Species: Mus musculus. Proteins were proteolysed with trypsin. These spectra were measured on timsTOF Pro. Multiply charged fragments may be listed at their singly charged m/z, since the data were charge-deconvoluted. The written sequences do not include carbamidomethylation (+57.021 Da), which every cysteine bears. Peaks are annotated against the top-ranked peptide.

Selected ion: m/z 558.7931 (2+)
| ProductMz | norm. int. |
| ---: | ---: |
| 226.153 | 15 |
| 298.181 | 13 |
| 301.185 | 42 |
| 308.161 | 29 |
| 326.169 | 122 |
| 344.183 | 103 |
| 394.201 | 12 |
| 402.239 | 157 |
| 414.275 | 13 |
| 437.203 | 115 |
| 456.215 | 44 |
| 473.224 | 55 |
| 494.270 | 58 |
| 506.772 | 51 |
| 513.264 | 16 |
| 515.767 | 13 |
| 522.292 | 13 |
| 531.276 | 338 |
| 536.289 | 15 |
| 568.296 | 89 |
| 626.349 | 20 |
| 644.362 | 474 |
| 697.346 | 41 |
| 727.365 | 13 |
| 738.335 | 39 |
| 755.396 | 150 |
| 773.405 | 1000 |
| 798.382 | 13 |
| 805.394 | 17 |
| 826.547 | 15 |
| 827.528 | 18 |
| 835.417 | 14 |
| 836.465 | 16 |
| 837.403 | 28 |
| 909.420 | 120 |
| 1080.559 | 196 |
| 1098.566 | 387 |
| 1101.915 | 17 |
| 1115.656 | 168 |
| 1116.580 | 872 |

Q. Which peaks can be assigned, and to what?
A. 301.185 = y3, 402.239 = y4, 531.276 = y5, 644.362 = y6, 773.405 = y7, 494.270 = y8 2+, 344.183 = b2, 473.224 = b3, 226.153 = y2-H2O, 513.264 = y5-H2O, 626.349 = y6-H2O, 755.396 = y7-H2O, 326.169 = b2-H2O, 568.296 = b4-H2O, 697.346 = b5-H2O, 798.382 = b6-H2O, 1116.580 = precursor

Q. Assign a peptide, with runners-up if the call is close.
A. EK(hib)ELETGPK [90%]

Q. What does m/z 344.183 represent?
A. Identity of m/z 344.183: b2 - the first 2 residues (EK), charge 1+.

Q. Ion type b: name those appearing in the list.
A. b2 and b3.

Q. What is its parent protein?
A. Src substrate cortactin (Cttn, Q60598), residues 71 to 79.